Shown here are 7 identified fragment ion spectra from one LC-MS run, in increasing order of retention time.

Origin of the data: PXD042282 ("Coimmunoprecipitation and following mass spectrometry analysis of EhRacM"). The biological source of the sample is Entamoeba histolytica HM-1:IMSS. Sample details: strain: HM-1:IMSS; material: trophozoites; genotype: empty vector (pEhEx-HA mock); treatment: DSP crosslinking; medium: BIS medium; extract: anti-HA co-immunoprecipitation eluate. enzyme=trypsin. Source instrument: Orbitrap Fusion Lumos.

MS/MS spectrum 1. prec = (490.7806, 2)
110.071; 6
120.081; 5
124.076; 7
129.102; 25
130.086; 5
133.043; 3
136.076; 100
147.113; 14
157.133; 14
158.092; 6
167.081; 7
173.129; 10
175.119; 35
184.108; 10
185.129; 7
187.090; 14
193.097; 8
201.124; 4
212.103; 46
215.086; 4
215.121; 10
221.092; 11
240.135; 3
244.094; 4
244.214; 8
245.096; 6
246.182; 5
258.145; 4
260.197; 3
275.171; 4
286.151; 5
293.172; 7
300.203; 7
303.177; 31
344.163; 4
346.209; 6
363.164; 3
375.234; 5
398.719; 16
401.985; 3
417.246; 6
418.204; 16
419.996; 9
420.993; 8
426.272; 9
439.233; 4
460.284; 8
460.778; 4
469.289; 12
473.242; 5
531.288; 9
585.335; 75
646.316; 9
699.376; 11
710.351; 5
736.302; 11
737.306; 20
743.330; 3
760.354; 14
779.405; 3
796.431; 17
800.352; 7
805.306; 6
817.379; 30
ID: IAPNPAAAQK
Confidence in the match: 99%
Next best: none
Calculated mass: 979.5451 Da | Explained intensity: 29% | Cleavages seen: 7 of 9
Annotation: 129.102 y1-H2O | 130.086 y1-NH3 | 147.113 y1 | 157.133 a2 | 185.129 b2 | 240.135 PAA internal | 258.145 y2-NH3 | 275.171 y2 | 293.172 y6^2 | 346.209 y3 | 398.719 y8^2 | 417.246 y4 | 439.233 PAAAQ internal | 585.335 y6 | 699.376 y7 | 779.405 y8-NH3 | 796.431 y8
Likely interfering peptide: YGNDIDQR/2 at m/z 490.73, with 175.119 y1 | 221.092 b2 | 303.177 y2 | 418.204 y3 | 531.288 y4 | 646.316 y5 | 760.354 y6 | 817.379 y7

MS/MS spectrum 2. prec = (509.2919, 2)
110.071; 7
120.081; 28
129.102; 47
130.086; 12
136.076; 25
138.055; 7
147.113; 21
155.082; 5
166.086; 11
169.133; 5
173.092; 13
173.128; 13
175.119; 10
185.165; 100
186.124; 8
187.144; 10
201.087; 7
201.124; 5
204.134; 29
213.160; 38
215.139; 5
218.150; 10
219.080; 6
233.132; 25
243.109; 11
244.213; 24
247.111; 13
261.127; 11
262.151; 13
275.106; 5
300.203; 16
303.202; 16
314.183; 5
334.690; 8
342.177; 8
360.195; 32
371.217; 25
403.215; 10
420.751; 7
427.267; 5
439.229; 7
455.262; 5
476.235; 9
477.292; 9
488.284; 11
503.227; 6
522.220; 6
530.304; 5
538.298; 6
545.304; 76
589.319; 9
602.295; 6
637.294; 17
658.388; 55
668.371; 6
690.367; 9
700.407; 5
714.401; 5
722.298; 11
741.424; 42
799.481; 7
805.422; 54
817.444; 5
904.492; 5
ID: LVM[Oxidation]LGGGAVGK
Confidence in the match: 99%
Next best: none
Calculated mass: 1016.5689 Da | Explained intensity: 63% | Cleavages seen: 8 of 10
Annotation: 129.102 y1-H2O | 130.086 y1-NH3 | 147.113 y1 | 185.165 a2 | 186.124 y2-H2O | 204.134 y2 | 213.160 b2 | 233.132 M[Oxidation]L-CO internal | 243.109 GGGA internal | 247.111 VM[Oxidation] internal | 261.127 M[Oxidation]L internal | 303.202 y3 | 360.195 b3 | 371.217 y9-CH4SO^2 | 403.215 y9^2 | 477.292 parent-CH4SO^2 | 488.284 y6 | 530.304 b5 | 545.304 y7 | 658.388 y8 | 741.424 y9-CH4SO | 805.422 y9 | 904.492 y10

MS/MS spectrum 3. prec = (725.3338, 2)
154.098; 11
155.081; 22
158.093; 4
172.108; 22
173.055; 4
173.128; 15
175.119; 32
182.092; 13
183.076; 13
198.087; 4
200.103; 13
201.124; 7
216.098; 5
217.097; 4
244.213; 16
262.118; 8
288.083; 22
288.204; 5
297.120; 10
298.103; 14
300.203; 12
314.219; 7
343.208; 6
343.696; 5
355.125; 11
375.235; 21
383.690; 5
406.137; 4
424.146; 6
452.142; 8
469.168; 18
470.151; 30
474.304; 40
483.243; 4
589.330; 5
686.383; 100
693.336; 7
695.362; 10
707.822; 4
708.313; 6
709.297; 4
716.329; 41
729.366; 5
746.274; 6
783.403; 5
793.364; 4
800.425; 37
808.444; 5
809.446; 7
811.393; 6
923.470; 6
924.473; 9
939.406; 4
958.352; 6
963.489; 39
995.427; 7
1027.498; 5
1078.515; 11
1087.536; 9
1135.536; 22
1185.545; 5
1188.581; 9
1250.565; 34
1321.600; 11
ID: QADGDYNPDVSIR
Confidence in the match: 99%
Next best: none
Calculated mass: 1448.6532 Da | Explained intensity: 72% | Cleavages seen: 12 of 12
Annotation: 158.093 y1-NH3 | 172.108 a2 | 173.055 DG internal | 173.128 SI-CO internal | 175.119 y1 | 182.092 b2-H2O | 183.076 b2-NH3 | 200.103 b2 | 201.124 SI internal | 288.083 DGD internal | 288.204 y2 | 297.120 b3-H2O | 298.103 b3-NH3 | 343.696 y6^2 | 355.125 b4-NH3 | 375.235 y3 | 469.168 b5-H2O | 470.151 b5-NH3 | 474.304 y4 | 589.330 y5 | 686.383 y6 | 716.329 parent-H2O^2 | 746.274 b7-H2O | 783.403 y7-NH3 | 800.425 y7 | 958.352 b9-H2O | 963.489 y8 | 1078.515 y9 | 1135.536 y10 | 1250.565 y11 | 1321.600 y12

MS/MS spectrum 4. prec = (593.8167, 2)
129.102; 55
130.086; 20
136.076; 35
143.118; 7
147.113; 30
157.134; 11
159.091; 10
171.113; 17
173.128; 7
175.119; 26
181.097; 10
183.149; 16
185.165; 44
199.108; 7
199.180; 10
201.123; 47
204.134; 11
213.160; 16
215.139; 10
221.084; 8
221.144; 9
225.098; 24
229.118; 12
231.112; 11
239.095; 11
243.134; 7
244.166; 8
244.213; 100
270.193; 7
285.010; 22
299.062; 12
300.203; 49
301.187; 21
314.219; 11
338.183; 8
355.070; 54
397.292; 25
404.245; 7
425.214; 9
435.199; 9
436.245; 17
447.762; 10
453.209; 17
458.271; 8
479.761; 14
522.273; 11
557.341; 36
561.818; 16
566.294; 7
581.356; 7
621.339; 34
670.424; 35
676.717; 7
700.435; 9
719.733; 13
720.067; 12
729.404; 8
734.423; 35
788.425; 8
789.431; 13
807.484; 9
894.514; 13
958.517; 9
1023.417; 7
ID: DISHIVSM[Oxidation]LR
Confidence in the match: 99%
Next best: none
Calculated mass: 1185.6176 Da | Explained intensity: 34% | Cleavages seen: 6 of 9
Annotation: 175.119 y1 | 201.123 a2 | 229.118 b2 | 270.193 y2-H2O | 338.183 ISH internal | 404.245 y7-CH4SO^2 | 425.214 a4 | 435.199 b4-H2O | 436.245 y7^2 | 447.762 y8-CH4SO^2 | 453.209 b4 | 458.271 y4-CH4SO | 479.761 y8^2 | 522.273 y4 | 557.341 y5-CH4SO | 561.818 parent-CH4SO^2 | 566.294 b5 | 621.339 y5 | 670.424 y6-CH4SO | 734.423 y6 | 807.484 y7-CH4SO | 894.514 y8-CH4SO | 958.517 y8

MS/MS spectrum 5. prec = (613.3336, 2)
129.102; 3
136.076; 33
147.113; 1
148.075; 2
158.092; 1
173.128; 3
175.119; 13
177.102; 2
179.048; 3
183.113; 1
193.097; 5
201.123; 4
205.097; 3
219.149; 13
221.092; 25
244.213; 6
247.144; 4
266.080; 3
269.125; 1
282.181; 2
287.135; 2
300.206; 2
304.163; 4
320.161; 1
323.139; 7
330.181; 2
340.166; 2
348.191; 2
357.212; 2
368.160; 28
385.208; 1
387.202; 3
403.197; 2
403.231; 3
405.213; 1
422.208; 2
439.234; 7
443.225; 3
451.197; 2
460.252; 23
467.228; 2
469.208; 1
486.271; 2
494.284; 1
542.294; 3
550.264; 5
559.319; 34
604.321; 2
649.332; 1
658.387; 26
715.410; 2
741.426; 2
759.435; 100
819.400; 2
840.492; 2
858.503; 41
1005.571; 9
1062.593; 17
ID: YGFVTVVGVER
Confidence in the match: 99%
Next best: none
Calculated mass: 1224.6503 Da | Explained intensity: 90% | Cleavages seen: 10 of 10
Annotation: 136.076 imm(Y) | 158.092 y1-NH3 | 173.128 VT-CO internal | 175.119 y1 | 177.102 GF-CO internal | 183.113 VT-H2O internal | 193.097 a2 | 201.123 VT internal | 205.097 GF internal | 219.149 FV-CO internal | 221.092 b2 | 247.144 FV internal | 287.135 y2-NH3 | 304.163 y2 | 330.181 FVT-H2O internal | 340.166 a3 | 348.191 FVT internal | 357.212 TVVG internal | 368.160 b3 | 385.208 VGVE internal | 403.231 y3 | 405.213 GFVT internal | 439.234 a4 | 443.225 y4-NH3 | 460.252 y4 | 467.228 b4 | 494.284 y9-H2O^2 | 542.294 y5-NH3 | 550.264 b5-H2O | 559.319 y5 | 604.321 parent-H2O^2 | 649.332 b6-H2O | 658.387 y6 | 741.426 y7-H2O | 759.435 y7 | 840.492 y8-H2O | 858.503 y8 | 1005.571 y9 | 1062.593 y10

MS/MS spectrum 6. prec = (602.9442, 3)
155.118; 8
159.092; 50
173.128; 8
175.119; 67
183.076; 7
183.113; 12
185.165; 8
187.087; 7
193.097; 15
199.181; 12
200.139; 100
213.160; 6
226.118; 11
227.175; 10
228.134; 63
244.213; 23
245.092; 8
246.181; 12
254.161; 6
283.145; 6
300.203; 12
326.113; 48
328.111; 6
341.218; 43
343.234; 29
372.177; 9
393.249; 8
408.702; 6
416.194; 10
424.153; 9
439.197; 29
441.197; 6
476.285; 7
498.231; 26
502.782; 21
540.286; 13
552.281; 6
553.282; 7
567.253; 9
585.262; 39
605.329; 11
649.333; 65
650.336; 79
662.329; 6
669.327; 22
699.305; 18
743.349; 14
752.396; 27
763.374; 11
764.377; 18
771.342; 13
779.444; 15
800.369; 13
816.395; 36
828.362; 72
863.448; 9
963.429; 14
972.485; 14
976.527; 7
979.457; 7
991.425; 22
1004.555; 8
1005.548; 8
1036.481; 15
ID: RPEDSWGYFEM[Oxidation]FVK
Confidence in the match: 99%
Next best: none
Calculated mass: 1805.8083 Da | Explained intensity: 36% | Cleavages seen: 10 of 13
Annotation: 159.092 imm(W) | 246.181 y2 | 254.161 b2 | 393.249 y3 | 408.702 y6^2 | 424.153 FEM[Oxidation] internal | 476.285 y4-CH4SO | 498.231 b4 | 540.286 y4 | 567.253 b5-H2O | 585.262 b5 | 605.329 y5-CH4SO | 669.327 y5 | 743.349 a6 | 752.396 y6-CH4SO | 771.342 b6 | 800.369 a7 | 816.395 y6 | 828.362 b7 | 963.429 a8 | 972.485 y8-CH4SO | 979.457 y7 | 991.425 b8 | 1036.481 y8

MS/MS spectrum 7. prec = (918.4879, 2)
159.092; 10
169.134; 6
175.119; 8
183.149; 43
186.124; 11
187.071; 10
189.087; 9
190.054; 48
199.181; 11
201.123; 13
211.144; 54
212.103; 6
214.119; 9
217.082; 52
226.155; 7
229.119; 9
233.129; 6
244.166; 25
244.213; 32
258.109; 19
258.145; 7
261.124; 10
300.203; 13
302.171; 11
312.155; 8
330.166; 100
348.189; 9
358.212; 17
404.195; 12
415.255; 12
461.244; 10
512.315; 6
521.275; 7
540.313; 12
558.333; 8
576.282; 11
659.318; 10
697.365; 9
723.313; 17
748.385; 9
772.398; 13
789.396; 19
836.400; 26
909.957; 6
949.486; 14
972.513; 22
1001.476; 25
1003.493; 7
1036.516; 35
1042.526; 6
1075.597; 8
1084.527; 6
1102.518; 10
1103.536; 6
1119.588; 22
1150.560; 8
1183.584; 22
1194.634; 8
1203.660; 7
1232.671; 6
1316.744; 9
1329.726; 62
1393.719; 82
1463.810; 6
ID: TDLLPLFSIIM[Oxidation]TAC[Carbamidomethyl]PK
Confidence in the match: 99%
Next best: none
Calculated mass: 1834.9573 Da | Explained intensity: 67% | Cleavages seen: 11 of 15
Annotation: 183.149 LP-CO internal | 189.087 a2 | 201.123 SI internal | 211.144 LP internal | 217.082 b2 | 226.155 y2-H2O | 229.119 DL internal | 244.166 y2 | 261.124 IM[Oxidation] internal | 302.171 a3 | 312.155 b3-H2O | 330.166 b3 | 348.189 LFS internal | 358.212 PLF internal | 404.195 y3 | 461.244 SIIM[Oxidation] internal | 558.333 PLFSI internal | 576.282 y5 | 659.318 y6-CH4SO | 697.365 y12^2 | 723.313 y6 | 772.398 y7-CH4SO | 836.400 y7 | 949.486 y8 | 972.513 y9-CH4SO | 1036.516 y9 | 1119.588 y10-CH4SO | 1183.584 y10 | 1232.671 y11-CH4SO | 1329.726 y12-CH4SO | 1393.719 y12